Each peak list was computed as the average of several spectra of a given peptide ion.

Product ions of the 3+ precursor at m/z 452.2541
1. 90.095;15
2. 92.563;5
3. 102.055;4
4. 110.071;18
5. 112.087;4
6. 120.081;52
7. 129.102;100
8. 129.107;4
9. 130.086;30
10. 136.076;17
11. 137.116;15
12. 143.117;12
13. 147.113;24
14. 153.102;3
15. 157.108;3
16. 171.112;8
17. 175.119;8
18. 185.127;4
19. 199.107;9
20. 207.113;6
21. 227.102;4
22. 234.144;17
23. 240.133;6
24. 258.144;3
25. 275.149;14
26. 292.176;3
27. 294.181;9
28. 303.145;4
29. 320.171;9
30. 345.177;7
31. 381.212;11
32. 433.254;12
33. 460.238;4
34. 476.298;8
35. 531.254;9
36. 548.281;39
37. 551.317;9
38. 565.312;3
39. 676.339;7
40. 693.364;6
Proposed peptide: RYLDQKGISFK, secure
Mods: none; Chemical formula: C62H99N17O17; Calculated monoisotopic mass: 1353.7405 Da; Backbone bonds with an ion: 8 of 10; From protein: ATP phosphoribosyltransferase (hisG, P60757); Taxon: Escherichia coli; Residues whose order the peaks leave open: R1-Y2, G7-I8
Peaks accounted for: 129.102: y1-H2O; 120.081: immonium F; 548.281: b4; 130.086: y1-NH3; 147.113: y1; 136.076: immonium Y; 143.117: internal GI-CO; 433.254: b3; 381.212: y3; 294.181: y2; 531.254: b4-NH3; 551.317: y5; 320.171: b2; 171.112: internal GI; 676.339: b5; 240.133: internal GIS-H2O; 112.087: immonium R-NH3; 303.145: b2-NH3; 258.144: internal GIS; 292.176: a2

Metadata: Organism: Escherichia coli. MS/MS fragmentation: HCD.